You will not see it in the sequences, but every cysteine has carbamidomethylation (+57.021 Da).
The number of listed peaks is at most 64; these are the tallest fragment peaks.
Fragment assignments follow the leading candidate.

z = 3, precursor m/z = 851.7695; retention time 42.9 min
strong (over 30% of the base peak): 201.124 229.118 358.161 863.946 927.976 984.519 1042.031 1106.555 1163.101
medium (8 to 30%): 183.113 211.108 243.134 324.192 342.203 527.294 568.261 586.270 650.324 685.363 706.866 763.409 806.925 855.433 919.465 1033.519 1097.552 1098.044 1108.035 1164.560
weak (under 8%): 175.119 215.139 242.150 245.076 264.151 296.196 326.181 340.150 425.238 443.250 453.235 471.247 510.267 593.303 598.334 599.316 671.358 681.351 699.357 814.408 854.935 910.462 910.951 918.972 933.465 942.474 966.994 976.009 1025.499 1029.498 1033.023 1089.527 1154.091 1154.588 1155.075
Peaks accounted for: y1 = 175.119, y5 = 527.294, y5 2+ = 264.151, y6 = 598.334, y7 = 685.363, y8 = 814.408, y9 = 942.474, y10 = 1029.498, y11 2+ = 593.303, y12 2+ = 650.324, y13 2+ = 706.866, y14 2+ = 763.409, y15 2+ = 806.925, y16 2+ = 863.946, y17 2+ = 927.976, y18 2+ = 984.519, y19 2+ = 1042.031, y20 2+ = 1106.555, y21 2+ = 1163.101, b2 = 229.118, b3 = 342.203, b4 = 471.247, b5 = 586.270, b6 = 699.357, y3-NH3 = 326.181, y5-NH3 = 510.267, y16-H2O 2+ = 854.935, y16-NH3 2+ = 855.433, y17-H2O 2+ = 918.972, y17-NH3 2+ = 919.465, y18-NH3 2+ = 976.009, y19-H2O 2+ = 1033.023, y19-NH3 2+ = 1033.519, y20-NH3 2+ = 1098.044, y21-H2O 2+ = 1154.091, b2-H2O = 211.108, b3-H2O = 324.192, b4-H2O = 453.235, b5-H2O = 568.261, b6-H2O = 681.351, a2 = 201.124, a4 = 443.250, a6 = 671.358, internal LE-CO = 215.139, internal IQ = 242.150, internal LE = 243.134, internal ED = 245.076, internal LED-H2O = 340.150, internal LED = 358.161, y21-H2O 2+ iso1 = 1154.588
Best hit: EVLEDIQNSLLNRSQESAPSPAR
Conf.: high, 99%
Molecular formula: C106H177N33O40
Matched intensity: 93%
Bond coverage: 18 of 22

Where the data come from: Experimental condition: run type: standard. Fragmentation technique: HCD. Sample: chemically synthesised peptides.